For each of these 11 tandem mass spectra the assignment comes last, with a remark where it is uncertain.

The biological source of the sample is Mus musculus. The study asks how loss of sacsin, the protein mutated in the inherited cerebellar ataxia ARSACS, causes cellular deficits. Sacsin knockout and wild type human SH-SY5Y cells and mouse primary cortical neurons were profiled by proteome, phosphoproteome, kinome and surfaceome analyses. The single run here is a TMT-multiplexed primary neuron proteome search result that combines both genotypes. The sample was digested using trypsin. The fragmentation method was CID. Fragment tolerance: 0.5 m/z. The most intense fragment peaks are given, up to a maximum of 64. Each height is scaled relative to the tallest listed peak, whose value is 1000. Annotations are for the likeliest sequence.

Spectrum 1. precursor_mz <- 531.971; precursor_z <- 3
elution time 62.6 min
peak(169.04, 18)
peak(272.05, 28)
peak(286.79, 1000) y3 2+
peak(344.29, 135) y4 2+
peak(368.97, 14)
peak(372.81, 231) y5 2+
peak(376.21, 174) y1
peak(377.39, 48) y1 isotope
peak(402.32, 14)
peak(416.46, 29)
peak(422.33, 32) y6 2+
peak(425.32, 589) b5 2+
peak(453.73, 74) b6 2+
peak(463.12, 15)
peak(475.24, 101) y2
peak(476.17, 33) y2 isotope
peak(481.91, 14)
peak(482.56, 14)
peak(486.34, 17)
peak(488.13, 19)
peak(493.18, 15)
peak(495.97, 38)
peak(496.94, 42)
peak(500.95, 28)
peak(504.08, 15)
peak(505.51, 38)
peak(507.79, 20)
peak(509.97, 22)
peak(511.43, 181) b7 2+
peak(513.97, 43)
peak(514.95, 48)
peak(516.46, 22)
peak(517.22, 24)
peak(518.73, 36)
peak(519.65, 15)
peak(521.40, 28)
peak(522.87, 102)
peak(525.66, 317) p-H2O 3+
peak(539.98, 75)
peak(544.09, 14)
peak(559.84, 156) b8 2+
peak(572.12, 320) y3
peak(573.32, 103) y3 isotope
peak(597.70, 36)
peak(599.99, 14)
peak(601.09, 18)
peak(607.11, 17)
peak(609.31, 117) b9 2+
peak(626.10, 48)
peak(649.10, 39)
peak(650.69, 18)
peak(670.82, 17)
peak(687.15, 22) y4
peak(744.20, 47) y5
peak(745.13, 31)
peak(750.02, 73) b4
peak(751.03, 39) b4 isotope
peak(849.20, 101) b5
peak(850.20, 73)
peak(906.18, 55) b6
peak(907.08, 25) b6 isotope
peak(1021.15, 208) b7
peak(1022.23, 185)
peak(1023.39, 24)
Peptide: [TMT6plex]-YEDLVGDPVK[TMT6plex] at M+1
How sure: firm
PTMs: a TMT 6/10/11-plex tag on the N-terminus and a TMT 6/10/11-plex tag on K10; Protein's organism: Mus musculus; Neutral mass: 1592.891 Da (M+1 peak)

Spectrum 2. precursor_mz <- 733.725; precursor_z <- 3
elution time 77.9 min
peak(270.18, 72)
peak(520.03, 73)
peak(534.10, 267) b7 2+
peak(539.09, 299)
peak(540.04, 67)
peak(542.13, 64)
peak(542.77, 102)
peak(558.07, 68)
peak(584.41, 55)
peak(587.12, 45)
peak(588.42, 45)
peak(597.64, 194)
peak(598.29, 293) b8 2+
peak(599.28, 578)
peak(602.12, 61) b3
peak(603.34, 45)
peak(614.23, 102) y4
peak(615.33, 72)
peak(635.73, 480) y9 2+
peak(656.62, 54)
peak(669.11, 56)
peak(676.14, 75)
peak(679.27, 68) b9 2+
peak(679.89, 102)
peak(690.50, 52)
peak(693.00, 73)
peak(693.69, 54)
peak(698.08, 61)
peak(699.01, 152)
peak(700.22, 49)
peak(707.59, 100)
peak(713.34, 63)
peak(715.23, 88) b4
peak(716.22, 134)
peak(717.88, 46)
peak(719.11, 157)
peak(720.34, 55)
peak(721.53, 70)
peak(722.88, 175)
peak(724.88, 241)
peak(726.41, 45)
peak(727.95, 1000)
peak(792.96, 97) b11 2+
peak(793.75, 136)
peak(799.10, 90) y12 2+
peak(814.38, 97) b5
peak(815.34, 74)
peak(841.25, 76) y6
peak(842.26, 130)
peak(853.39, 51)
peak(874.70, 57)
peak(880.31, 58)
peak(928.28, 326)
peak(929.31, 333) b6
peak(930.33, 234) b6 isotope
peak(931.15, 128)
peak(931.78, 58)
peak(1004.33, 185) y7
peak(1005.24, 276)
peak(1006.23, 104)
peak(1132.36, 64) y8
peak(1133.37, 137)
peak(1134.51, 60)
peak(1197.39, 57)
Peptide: [TMT6plex]-SWVLVDHQYNIYLYR at M+1
How sure: firm
PTMs: a TMT 6/10/11-plex tag on the N-terminus; Protein's organism: Mus musculus; Neutral mass: 2198.153 Da (M+1 peak)

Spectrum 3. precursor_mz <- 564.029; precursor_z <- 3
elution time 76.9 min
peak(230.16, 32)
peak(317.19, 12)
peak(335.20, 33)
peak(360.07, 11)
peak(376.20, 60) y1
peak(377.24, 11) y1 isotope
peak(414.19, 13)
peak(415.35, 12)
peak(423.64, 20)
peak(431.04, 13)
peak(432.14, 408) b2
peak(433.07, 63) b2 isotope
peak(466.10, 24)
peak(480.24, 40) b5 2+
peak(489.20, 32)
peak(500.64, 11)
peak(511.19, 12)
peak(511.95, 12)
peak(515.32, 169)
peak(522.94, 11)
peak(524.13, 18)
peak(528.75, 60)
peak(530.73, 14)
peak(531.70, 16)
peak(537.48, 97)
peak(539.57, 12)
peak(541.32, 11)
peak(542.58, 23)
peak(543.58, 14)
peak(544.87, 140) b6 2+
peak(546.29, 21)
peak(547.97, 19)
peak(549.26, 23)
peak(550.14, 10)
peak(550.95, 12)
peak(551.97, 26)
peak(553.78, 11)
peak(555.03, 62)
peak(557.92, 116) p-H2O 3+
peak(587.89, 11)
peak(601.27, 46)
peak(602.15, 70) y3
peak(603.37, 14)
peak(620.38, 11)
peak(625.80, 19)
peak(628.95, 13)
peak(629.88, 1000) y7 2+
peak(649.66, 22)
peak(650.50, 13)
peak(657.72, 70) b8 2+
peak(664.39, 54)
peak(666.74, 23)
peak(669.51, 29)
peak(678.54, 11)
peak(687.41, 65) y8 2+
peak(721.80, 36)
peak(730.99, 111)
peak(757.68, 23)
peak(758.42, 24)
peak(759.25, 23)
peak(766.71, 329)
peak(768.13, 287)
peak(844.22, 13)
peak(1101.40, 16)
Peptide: [TMT6plex]-SN[Deamidated]GK[TMT6plex]IELIK[TMT6plex]
How sure: firm
PTMs: a TMT 6/10/11-plex tag on the N-terminus, deamidation on N2, a TMT 6/10/11-plex tag on K4 and a TMT 6/10/11-plex tag on K9; Protein's organism: Mus musculus; Neutral mass: 1689.065 Da

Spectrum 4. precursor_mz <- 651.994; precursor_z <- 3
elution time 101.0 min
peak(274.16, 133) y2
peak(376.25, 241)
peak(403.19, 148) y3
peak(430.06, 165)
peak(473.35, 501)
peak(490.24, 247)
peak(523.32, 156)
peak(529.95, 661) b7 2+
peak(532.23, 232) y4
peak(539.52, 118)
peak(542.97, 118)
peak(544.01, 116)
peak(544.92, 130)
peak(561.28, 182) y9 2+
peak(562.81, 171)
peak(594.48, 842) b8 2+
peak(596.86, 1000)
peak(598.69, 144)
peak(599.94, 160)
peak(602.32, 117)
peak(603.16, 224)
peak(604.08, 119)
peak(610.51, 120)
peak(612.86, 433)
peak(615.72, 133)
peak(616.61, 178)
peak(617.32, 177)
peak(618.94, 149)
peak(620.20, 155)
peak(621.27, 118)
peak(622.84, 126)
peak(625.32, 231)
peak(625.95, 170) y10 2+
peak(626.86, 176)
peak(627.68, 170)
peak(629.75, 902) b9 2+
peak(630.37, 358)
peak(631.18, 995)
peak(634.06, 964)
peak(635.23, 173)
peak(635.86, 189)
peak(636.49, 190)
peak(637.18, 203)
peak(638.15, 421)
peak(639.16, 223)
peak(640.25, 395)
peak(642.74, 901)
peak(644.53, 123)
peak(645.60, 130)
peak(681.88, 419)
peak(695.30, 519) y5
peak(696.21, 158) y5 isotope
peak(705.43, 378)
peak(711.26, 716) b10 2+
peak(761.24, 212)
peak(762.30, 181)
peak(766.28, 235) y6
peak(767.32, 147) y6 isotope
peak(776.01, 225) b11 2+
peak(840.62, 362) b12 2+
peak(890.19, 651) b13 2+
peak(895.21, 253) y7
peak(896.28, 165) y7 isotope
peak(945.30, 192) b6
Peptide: [TMT6plex]-TENEELLEAYEEVR at M+1
How sure: good
PTMs: a TMT 6/10/11-plex tag on the N-terminus; Protein's organism: Mus musculus; Neutral mass: 1952.960 Da (M+1 peak)

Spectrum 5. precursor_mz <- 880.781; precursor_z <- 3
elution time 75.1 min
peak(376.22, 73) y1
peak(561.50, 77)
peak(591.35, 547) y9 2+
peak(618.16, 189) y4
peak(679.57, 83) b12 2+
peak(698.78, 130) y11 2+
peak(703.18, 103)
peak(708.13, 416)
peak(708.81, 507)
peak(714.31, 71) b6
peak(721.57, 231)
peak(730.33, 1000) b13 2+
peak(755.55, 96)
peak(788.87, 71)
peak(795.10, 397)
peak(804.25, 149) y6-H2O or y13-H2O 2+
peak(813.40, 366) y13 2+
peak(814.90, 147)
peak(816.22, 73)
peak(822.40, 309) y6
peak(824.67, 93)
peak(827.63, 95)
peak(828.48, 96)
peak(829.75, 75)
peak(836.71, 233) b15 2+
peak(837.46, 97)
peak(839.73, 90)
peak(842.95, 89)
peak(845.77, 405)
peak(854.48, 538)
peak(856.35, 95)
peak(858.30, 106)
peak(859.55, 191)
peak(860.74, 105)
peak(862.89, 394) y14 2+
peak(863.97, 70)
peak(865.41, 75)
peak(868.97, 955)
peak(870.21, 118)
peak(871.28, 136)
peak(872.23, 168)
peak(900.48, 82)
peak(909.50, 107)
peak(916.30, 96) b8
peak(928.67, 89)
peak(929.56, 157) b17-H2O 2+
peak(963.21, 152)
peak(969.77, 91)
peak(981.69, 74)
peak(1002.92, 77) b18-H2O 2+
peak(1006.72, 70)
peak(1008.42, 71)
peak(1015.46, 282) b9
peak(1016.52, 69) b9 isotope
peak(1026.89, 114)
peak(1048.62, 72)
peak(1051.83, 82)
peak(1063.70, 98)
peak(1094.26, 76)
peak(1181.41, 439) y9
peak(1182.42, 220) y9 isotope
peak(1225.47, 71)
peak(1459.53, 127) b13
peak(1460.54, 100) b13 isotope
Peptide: [TMT6plex]-IGGDAATTVNN[Deamidated]NTPDFGFGGQK[TMT6plex]
How sure: speculative
Could also be: [TMT6plex]-IGGDAATTVN[Deamidated]NNTPDFGFGGQK[TMT6plex] [speculative]; [TMT6plex]-IGGDAATTVNNN[Deamidated]TPDFGFGGQK[TMT6plex] [speculative]
Protein's organism: Mus musculus; Neutral mass: 2639.321 Da

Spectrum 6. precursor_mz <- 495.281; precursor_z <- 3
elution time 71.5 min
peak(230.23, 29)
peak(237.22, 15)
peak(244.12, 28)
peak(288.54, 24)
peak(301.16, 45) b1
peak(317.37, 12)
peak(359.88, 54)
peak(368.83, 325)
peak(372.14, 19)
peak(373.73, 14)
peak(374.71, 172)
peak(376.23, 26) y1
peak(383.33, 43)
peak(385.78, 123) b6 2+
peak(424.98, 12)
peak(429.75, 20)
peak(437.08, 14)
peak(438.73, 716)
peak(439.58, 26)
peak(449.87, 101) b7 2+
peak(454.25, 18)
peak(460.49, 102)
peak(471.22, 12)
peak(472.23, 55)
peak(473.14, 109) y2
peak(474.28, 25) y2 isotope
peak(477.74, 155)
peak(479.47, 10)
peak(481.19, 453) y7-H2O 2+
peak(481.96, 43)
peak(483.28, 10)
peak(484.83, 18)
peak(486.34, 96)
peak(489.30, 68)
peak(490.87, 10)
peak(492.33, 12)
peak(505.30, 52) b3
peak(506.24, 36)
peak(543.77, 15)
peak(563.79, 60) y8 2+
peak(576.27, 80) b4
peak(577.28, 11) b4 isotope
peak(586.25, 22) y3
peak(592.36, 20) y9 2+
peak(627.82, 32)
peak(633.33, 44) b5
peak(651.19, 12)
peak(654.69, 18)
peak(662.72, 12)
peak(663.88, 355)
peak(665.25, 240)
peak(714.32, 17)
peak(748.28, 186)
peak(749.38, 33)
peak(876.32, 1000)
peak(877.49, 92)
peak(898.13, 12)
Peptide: [TMT6plex]-AGFAGDQIPK[TMT6plex] with a sodium ion in place of a proton (+21.982 Da) (unlocalised)
How sure: good
Neutral mass: 1482.821 Da

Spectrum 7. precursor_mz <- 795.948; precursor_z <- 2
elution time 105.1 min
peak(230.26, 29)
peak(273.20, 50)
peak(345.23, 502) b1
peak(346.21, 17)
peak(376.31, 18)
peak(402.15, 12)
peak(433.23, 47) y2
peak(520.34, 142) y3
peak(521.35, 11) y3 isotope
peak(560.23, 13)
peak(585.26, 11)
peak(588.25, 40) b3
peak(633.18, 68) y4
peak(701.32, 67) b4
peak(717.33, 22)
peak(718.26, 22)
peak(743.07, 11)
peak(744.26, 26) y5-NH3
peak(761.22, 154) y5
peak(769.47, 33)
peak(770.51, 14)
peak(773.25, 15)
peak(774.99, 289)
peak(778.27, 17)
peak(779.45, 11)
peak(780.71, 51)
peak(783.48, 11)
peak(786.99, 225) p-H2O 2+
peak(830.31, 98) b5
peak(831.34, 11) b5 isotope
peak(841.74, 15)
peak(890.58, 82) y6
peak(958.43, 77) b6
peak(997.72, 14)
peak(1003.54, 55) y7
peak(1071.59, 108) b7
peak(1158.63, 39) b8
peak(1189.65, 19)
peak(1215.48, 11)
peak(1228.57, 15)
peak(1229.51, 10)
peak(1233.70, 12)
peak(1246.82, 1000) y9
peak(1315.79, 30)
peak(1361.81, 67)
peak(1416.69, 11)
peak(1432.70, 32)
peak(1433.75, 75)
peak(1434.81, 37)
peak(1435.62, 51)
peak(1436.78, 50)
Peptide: [TMT6plex]-N[Deamidated]GWLEQISGK[TMT6plex]
How sure: firm
PTMs: a TMT 6/10/11-plex tag on the N-terminus, deamidation on N1 and a TMT 6/10/11-plex tag on K10; Protein's organism: Mus musculus; Neutral mass: 1589.881 Da

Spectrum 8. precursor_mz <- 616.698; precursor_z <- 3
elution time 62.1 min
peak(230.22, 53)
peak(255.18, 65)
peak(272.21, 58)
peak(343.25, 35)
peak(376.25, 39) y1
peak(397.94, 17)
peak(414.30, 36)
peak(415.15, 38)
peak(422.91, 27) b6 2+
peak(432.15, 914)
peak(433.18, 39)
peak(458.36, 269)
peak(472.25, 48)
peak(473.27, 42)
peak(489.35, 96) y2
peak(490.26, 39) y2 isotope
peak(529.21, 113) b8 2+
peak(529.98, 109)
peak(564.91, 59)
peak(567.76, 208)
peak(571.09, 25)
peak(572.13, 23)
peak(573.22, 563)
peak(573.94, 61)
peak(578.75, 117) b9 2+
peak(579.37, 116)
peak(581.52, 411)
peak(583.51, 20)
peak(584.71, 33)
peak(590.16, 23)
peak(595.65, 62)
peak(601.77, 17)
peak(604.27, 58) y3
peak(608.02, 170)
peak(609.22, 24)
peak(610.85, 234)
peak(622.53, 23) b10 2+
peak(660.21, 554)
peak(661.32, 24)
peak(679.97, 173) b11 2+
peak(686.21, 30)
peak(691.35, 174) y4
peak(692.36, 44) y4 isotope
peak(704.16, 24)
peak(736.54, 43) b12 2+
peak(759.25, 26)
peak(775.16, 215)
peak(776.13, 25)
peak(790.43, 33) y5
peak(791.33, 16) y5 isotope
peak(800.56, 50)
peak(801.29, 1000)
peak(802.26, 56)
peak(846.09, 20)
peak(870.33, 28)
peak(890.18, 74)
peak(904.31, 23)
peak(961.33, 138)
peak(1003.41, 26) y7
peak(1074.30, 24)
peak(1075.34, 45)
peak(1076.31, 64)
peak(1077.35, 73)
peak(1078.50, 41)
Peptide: [TMT6plex]-RSTGVNVNVSDLK[TMT6plex] at M+1
How sure: good
PTMs: a TMT 6/10/11-plex tag on the N-terminus and a TMT 6/10/11-plex tag on K13; Protein's organism: Mus musculus; Neutral mass: 1847.072 Da (M+1 peak)

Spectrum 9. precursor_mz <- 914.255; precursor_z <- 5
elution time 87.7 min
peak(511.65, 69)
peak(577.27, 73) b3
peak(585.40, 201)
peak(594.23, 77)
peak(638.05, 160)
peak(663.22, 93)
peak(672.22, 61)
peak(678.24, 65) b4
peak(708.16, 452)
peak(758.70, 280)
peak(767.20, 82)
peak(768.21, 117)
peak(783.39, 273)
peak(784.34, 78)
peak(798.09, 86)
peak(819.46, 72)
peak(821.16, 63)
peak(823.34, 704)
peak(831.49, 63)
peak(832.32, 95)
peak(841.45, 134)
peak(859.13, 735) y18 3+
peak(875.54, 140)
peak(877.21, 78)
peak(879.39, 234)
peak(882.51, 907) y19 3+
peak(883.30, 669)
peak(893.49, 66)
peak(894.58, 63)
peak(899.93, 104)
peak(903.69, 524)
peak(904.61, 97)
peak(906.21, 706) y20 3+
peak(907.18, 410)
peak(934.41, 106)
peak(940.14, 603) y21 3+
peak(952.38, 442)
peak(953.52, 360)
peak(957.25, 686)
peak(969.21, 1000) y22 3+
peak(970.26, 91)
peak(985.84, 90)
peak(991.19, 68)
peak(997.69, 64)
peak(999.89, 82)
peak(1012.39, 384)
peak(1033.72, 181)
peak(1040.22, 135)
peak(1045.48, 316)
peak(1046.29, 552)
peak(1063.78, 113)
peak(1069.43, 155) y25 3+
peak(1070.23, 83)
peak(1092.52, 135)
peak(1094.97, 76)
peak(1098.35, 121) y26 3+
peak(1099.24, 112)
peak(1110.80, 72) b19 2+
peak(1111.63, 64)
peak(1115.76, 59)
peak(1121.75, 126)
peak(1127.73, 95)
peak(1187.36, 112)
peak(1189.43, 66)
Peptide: [TMT6plex]-AYITC[Carbamidomethyl]DSFSSATESTAANIFPVLEDHTSENK[TMT6plex]TDEK[TMT6plex] at M+1
How sure: fair
Neutral mass: 4566.239 Da (M+1 peak)

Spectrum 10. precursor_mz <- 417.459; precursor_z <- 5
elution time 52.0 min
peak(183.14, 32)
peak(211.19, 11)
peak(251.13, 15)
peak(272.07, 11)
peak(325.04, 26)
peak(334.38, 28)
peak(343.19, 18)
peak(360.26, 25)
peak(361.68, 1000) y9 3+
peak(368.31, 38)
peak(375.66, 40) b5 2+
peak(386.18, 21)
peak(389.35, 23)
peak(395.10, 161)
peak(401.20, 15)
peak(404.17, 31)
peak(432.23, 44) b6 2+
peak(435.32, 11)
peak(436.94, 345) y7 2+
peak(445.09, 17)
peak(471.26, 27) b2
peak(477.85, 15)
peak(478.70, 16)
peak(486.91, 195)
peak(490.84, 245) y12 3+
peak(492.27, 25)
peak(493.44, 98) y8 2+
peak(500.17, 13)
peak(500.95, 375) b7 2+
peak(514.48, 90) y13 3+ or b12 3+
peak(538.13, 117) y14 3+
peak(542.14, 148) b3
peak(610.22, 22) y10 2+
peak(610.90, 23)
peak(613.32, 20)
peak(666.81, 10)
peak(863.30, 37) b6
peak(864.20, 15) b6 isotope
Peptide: [TMT6plex]-LQAAHLHPIAIFIRPR at M+1
How sure: firm
PTMs: a TMT 6/10/11-plex tag on the N-terminus; Protein's organism: Mus musculus; Neutral mass: 2082.259 Da (M+1 peak)

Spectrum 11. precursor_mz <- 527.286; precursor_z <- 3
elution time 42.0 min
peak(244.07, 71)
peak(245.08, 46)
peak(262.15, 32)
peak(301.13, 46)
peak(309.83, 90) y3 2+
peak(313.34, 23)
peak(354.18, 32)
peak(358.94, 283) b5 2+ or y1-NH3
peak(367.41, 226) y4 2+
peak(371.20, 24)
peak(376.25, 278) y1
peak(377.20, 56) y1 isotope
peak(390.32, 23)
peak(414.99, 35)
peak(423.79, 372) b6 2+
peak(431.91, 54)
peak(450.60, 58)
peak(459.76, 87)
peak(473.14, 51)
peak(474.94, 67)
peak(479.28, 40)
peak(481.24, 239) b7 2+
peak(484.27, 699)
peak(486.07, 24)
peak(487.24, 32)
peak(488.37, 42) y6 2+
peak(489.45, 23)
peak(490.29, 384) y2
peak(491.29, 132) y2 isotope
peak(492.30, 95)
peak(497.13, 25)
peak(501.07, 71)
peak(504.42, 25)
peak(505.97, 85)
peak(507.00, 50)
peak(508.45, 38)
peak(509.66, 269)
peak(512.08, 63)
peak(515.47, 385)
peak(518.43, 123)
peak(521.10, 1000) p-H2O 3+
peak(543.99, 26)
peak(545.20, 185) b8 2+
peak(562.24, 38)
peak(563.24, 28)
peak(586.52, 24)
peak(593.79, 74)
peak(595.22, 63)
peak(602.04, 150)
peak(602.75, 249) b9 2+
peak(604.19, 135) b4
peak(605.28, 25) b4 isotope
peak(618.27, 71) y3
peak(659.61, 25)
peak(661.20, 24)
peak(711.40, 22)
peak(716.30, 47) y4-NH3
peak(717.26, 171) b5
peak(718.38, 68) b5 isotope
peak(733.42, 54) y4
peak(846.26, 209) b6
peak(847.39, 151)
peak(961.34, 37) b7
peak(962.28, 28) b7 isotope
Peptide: [TMT6plex]-SSAELEDQNK[TMT6plex] at M+1
How sure: firm
PTMs: a TMT 6/10/11-plex tag on the N-terminus and a TMT 6/10/11-plex tag on K10; Protein's organism: Mus musculus; Neutral mass: 1578.836 Da (M+1 peak)